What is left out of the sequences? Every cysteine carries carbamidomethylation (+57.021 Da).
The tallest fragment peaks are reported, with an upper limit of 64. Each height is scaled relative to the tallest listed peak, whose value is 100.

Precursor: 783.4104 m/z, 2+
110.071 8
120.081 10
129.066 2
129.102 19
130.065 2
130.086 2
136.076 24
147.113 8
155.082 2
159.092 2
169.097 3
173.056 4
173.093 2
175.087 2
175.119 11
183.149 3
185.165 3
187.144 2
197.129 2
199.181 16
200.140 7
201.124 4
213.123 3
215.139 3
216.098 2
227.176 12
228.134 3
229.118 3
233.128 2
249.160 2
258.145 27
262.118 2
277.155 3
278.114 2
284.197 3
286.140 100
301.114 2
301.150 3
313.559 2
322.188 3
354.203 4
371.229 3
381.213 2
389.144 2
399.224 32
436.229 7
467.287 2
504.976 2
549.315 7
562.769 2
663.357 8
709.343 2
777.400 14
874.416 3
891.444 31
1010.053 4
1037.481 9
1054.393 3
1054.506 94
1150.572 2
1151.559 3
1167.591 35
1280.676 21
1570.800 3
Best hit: DGILIYNNNLNFR
Confidence: 99%
Theoretical neutral mass: 1564.7998 Da
Error: +4.1 ppm
Intensity explained: 81%
Protein: Glucokinase (Cthe_2938, A3DJK7)
Species: Acetivibrio thermocellus
Neutral mass: 1564.806 Da
Assigned peaks:
175.119  y1
322.188  y2
436.229  y3
549.315  y4
663.357  y5
777.400  y6
891.444  y7
1054.506  y8
1167.591  y9
1280.676  y10
173.056  b2
286.140  b3
399.224  b4
874.416  y7-NH3
1037.481  y8-NH3
1150.572  y9-NH3
381.213  b4-H2O
258.145  a3
371.229  a4
199.181  int. IL-CO
200.140  int. NL-CO
227.176  int. IL
228.134  int. NL
249.160  int. IY-CO
262.118  int. NF
277.155  int. IY
278.114  int. YN
284.197  int. GIL
120.081  Imm-F
136.076  Imm-Y

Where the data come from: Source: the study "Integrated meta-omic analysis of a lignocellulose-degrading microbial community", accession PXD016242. Sample details: organism: SEM1b microbial consortium (Ruminiclostridium thermocellum, Coprothermobacter proteolyticus, Methanothermobacter thermautotrophicus and others); material: cells from culture; medium: spruce cellulose medium; time: 13 h. The proteins underwent trypsin digestion. Fragmentation was carried out by HCD, with Q Exactive as the instrument.